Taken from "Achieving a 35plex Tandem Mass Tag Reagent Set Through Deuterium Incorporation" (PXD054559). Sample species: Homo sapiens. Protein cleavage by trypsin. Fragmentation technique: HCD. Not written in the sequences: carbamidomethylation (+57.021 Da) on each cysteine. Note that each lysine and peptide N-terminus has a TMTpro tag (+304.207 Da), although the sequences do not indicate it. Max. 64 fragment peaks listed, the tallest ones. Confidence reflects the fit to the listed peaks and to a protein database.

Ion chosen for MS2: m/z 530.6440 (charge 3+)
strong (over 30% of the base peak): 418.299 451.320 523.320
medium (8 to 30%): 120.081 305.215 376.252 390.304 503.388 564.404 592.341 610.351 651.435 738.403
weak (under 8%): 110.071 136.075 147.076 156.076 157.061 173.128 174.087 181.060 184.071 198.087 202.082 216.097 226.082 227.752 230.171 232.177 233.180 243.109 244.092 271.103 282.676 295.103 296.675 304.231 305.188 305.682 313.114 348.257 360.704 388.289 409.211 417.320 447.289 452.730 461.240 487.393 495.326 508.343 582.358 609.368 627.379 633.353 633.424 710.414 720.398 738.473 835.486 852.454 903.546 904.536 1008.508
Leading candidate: AFSQNSSLK
Certainty: near certain, 99%
Could also be: nothing close
Modified residues: only the fixed ones; Formula: C58[13C]14H118N14[15N]4O21; Error: +2.0 ppm; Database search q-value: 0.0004; Protein: Zinc finger protein 16 (ZNF16, P17020); Protein's organism: Homo sapiens
Labelled peaks:
| m/z | ion |
|---|---|
| 451.32 | y1 |
| 564.40 | y2 |
| 651.44 | y3 |
| 738.47 | y4 |
| 376.25 | b1 |
| 523.32 | b2 |
| 610.35 | b3 |
| 852.45 | b5 |
| 633.42 | y3-18 |
| 835.49 | y5-17 |
| 592.34 | b3-18 |
| 720.40 | b4-18 |
| 1008.51 | b7-18 |
| 348.26 | a1 |
| 495.33 | a2 |
| 582.36 | a3 |
| 174.09 | int(NS-28) |
| 184.07 | int(NS-18) |
| 198.09 | int(SQ-18) |
| 202.08 | int(NS) |
| 216.10 | int(SQ) |
| 243.11 | int(QN) |
| 120.08 | imm F |
| 305.22 | whole tag |